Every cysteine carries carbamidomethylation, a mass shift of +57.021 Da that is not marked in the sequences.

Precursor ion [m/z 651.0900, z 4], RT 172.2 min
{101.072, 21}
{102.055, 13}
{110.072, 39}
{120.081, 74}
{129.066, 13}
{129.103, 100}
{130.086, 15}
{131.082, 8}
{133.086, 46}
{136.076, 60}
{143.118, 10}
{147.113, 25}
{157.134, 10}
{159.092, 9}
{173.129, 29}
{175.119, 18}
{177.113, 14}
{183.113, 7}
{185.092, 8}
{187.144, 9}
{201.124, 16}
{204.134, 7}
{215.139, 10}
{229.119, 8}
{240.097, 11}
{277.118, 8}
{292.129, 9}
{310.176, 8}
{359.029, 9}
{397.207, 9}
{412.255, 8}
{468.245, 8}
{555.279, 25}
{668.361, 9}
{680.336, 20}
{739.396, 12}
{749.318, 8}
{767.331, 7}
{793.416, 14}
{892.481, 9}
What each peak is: 147.11 y1 +K | 204.13 y2 +G | 680.34 y7 | 793.42 y8 +L | 397.21 y8++ | 892.48 y9 +V | 767.33 b7 | 129.10 y1-H2O | 130.09 y1-NH3 | 749.32 b7-H2O | 102.06 a1 | 292.13 internal GSF | 101.07 imm. Q | 110.07 imm. H | 120.08 imm. F
Top candidate: EGHEKADPSQFELLKVLGQGSFGK, 90%
PTMs: none
Calculated monoisotopic mass: 2600.3235 Da
Intensity explained: 50%
Bond coverage: 6 of 23
Protein's organism: Homo sapiens

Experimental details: Sample from Homo sapiens. Sample conditions: material: peripheral blood mononuclear cells; treatment: inflammatory stimulation; extract: cytoplasmic protein fraction; method: Q Exactive, shotgun LC-MS/MS. Digestion enzyme: trypsin. Fragmentation technique: HCD.